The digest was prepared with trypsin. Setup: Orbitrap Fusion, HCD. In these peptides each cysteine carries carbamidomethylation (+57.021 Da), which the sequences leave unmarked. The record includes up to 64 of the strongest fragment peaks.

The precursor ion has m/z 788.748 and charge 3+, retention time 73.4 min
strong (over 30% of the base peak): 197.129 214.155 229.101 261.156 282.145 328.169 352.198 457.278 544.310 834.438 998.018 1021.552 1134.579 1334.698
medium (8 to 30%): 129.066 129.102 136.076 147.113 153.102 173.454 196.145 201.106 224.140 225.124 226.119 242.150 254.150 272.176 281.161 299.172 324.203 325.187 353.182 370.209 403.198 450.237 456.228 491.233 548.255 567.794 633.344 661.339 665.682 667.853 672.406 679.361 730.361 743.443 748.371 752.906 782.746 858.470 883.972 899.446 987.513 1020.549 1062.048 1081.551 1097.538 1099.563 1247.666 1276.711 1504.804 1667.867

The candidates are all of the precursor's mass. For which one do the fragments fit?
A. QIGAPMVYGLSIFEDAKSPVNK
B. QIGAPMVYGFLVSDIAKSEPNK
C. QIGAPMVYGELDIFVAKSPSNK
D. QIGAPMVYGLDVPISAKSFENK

A; QIGAPMVYGLSIFEDAKSPVNK.

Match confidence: 0.99
Fragment annotation: [(214.16, "a2"), (998.02, "y18^2"), (1134.58, "y10"), (229.10, "internal-PM"), (457.28, "y4"), (328.17, "internal-PMV"), (544.31, "y5"), (282.15, "b3-17"), (197.13, "internal-PV"), (834.44, "y15^2"), (352.20, "b4-18"), (261.16, "y2"), (1334.70, "y12"), (242.15, "b2"), (883.97, "y16^2"), (987.51, "y9"), (353.18, "b4-17"), (782.75, "prec-18^3"), (201.11, "internal-PM-28"), (299.17, "b3"), (743.44, "y7"), (129.10, "y1-18"), (225.12, "b2-17"), (858.47, "y8"), (370.21, "b4"), (752.91, "y14^2"), (136.08, "imm. Y"), (679.36, "b7-18"), (1062.05, "y20^2"), (281.16, "b3-18"), (1504.80, "y14"), (1247.67, "y11"), (129.07, "internal-GA"), (672.41, "y6"), (567.79, "y10^2"), (899.45, "b9-18"), (224.14, "b2-18"), (1667.87, "y15"), (661.34, "internal-PMVYGL"), (226.12, "internal-GAP"), (1099.56, "b11-18"), (450.24, "b5-17"), (147.11, "y1"), (667.85, "y12^2"), (491.23, "internal-PMVY"), (548.26, "internal-PMVYG")]